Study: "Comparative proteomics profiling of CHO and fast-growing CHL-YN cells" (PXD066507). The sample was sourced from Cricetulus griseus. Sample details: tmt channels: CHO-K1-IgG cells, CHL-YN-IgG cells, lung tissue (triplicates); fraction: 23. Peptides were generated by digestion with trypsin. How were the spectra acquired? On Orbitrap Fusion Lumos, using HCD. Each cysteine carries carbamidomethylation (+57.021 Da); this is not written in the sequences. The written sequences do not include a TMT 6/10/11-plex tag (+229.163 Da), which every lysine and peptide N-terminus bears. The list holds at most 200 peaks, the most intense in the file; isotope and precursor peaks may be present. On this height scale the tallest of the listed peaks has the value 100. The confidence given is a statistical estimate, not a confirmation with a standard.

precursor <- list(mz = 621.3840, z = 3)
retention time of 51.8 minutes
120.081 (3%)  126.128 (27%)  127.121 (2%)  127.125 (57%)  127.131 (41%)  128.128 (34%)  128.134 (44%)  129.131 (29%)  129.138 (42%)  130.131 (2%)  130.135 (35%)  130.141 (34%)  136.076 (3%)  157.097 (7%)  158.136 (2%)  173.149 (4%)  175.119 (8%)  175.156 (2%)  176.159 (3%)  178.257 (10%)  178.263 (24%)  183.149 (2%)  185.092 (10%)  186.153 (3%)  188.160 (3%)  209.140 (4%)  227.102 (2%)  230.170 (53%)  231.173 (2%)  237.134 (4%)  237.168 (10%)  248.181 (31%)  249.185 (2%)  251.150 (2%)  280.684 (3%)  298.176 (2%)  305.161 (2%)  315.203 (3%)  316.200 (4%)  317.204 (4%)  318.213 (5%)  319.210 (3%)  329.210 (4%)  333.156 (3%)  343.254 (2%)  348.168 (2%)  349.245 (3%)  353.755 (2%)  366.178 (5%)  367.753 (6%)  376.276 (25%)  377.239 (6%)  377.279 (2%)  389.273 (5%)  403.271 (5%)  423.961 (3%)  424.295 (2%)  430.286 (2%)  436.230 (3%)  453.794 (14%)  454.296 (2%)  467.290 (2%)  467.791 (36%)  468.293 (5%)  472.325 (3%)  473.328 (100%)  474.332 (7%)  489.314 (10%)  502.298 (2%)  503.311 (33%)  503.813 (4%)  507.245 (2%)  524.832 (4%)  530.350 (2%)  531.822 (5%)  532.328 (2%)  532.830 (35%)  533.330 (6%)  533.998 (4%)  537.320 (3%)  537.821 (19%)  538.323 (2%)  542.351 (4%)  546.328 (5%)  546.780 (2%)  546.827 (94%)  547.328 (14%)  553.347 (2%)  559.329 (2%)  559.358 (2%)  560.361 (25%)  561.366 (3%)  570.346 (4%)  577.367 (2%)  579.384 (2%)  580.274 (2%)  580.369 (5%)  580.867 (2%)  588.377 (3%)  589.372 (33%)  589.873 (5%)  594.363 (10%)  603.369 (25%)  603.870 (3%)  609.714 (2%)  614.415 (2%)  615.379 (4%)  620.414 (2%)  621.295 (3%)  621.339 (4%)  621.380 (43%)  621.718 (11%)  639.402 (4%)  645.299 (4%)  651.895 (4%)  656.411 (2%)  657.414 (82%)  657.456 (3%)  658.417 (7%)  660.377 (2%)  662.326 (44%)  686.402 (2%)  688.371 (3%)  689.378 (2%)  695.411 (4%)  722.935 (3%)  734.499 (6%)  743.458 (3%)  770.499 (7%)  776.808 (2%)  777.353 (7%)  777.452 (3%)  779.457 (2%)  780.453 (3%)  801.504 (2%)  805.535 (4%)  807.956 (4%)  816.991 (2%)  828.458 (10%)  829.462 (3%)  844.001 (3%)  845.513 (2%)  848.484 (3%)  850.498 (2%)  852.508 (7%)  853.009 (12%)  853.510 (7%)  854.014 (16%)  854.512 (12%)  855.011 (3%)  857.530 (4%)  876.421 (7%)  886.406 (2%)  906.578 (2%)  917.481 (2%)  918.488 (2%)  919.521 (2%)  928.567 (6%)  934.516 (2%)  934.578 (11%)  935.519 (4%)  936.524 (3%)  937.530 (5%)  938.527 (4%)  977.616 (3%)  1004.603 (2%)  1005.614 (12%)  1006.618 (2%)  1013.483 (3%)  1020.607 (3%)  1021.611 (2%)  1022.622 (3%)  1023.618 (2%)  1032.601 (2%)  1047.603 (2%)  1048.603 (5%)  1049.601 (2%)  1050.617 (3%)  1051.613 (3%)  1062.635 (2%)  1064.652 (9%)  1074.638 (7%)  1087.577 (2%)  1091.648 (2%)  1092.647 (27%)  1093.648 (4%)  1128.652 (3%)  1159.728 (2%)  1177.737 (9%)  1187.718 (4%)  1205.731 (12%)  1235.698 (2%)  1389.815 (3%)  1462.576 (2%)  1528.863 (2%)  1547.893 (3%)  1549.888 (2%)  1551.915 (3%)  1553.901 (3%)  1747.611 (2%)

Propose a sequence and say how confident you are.
FKAEASLPSPK
Probability: 99%
Next best: none found

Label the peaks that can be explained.
473.328 (y2+) | 546.827 (b6++) | 657.414 (y4+) | 127.125 (tag reporter) | 230.170 (cleaved tag) | 128.134 (tag reporter) | 621.380 (parent+++) | 129.138 (tag reporter) | 127.131 (tag reporter) | 467.791 (b4++) | 130.135 (tag reporter) | 130.141 (tag reporter) | 128.128 (tag reporter) | 503.311 (b5++) | 129.131 (tag reporter) | 1092.647 (b6+) | 126.128 (tag reporter) | 603.369 (b7++) | 376.276 (y1+) | 560.361 (y3+) | 537.821 (b6-H2O++) | 547.328 (b6++ isotope) | 1005.614 (b5+) | 1205.731 (b7+) | 934.578 (b4+) | 621.718 (parent+++ isotope) | 185.092 (internal PS) | 237.168 (y2++) | 594.363 (b7-H2O++) | 1177.737 (a7+) | 1064.652 (a6+) | 1074.638 (b6-H2O+) | 658.417 (y4+ isotope) | 770.499 (y5+) | 157.097 (internal PS-CO) | 474.332 (y2+ isotope) | 367.753 (b2++) | 734.499 (b2+) | 377.239 (b1+) | 928.567 (y7+) | 468.293 (b4++ isotope) | 403.271 (b3++) | 695.411 (b9++) | 857.530 (y6+) | 329.210 (y4++) | 503.813 (b5++ isotope) | 615.379 (parent-H2O+++) | 542.351 (y3-H2O+) | 805.535 (b3+) | 639.402 (y4-H2O+) | 1093.648 (b6+ isotope) | 651.895 (b8++) | 1187.718 (b7-H2O+) | 603.870 (b7++ isotope) | 1389.815 (b9+) | 349.245 (a1+) | 743.458 (y10++) | 977.616 (a5+) | 120.081 (F immonium) | 561.366 (y3+ isotope) | 1128.652 (y9+) | 280.684 (y3++) | 127.121 (tag reporter) | 231.173 (cleaved tag isotope) | 377.279 (y1+ isotope) | 1006.618 (b5+ isotope) | 130.131 (tag reporter) | 686.402 (b9-H2O++) | 906.578 (a4+) | 538.323 (b6-H2O++ isotope) | 298.176 (internal SLP)

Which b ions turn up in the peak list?
b1, b2, b3, b4, b5, b6, b7, b8 and b9.

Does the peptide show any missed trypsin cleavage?
1 altogether: after K2.

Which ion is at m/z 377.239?
The peak at m/z 377.239 belongs to b1+, i.e. the first residue (F), charge 1+.

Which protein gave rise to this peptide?
Neuroblast differentiation-associated protein AHNAK isoform X20 (Ahnak, A0A9J7GVT0), residues 4782 to 4792 (not unique: other genes encoding it, 1).